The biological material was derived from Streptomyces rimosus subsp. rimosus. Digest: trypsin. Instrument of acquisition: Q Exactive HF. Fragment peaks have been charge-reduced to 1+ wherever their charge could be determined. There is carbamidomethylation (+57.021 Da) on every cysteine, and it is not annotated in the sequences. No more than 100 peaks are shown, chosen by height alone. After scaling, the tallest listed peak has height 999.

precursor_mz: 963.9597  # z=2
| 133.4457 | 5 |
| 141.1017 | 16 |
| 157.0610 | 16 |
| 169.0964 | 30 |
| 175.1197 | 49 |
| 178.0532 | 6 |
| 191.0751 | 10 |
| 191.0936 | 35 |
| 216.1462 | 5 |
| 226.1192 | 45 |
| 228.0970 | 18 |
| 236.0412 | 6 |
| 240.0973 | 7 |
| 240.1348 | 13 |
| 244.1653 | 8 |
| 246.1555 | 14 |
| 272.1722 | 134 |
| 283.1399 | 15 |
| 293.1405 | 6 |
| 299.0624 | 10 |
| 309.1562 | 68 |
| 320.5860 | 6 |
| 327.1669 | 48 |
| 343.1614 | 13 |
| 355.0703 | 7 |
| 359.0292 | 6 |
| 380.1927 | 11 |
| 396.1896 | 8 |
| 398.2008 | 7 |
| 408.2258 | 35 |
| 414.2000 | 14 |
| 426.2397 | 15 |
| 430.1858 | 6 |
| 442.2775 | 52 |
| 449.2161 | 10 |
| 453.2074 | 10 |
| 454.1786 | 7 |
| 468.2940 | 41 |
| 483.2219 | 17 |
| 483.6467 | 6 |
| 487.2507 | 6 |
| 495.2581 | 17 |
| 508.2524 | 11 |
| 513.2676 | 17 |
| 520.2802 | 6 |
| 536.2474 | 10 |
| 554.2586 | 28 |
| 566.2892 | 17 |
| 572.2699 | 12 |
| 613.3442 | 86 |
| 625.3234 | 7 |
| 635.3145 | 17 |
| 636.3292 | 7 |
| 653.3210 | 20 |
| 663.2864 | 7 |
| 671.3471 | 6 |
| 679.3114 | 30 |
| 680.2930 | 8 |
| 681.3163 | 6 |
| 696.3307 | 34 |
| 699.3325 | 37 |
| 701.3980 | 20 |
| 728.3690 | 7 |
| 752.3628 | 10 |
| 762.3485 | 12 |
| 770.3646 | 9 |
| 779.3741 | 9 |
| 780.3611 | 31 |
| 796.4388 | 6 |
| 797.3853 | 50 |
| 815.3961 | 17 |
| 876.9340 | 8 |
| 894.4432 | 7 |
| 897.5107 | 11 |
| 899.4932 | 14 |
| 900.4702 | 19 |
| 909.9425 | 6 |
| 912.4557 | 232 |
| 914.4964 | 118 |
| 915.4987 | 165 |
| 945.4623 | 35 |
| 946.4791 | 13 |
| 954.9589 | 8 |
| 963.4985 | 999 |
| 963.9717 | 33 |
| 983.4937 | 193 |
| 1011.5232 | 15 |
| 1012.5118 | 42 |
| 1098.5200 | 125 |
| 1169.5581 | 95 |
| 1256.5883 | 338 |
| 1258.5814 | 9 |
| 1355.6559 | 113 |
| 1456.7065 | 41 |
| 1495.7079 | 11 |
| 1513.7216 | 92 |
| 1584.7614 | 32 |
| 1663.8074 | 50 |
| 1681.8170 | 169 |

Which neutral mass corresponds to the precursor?
1925.905 Da [(m/z − 1.00728) × 2].

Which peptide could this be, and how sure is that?
SSAPAGTVSADAPSDGNPVAR [very high, 99%]

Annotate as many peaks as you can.
175.1197 y1, 246.1555 y2, 442.2775 y4, 613.3442 y6, 728.3690 y7, 815.3961 y8, 912.4557 y9, 983.4937 y10, 1098.5200 y11, 1169.5581 y12, 1256.5883 y13, 1355.6559 y14, 1456.7065 y15, 1513.7216 y16, 1584.7614 y17, 1681.8170 y18, 876.9340 y19^2, 343.1614 b4, 414.2000 b5, 572.2699 b7, 797.3853 y8-H2O, 894.4432 y9-H2O, 1495.7079 y16-H2O, 1663.8074 y18-H2O, 157.0610 b2-H2O, 228.0970 b3-H2O, 396.1896 b5-H2O, 453.2074 b6-H2O, 554.2586 b7-H2O, 653.3210 b8-H2O, 954.9589 p-H2O^2, 141.1017 internal AP-CO, 169.0964 internal AP, 226.1192 internal PAG, 240.1348 internal APA, 327.1669 internal SAPA, 513.2676 internal PAGTVS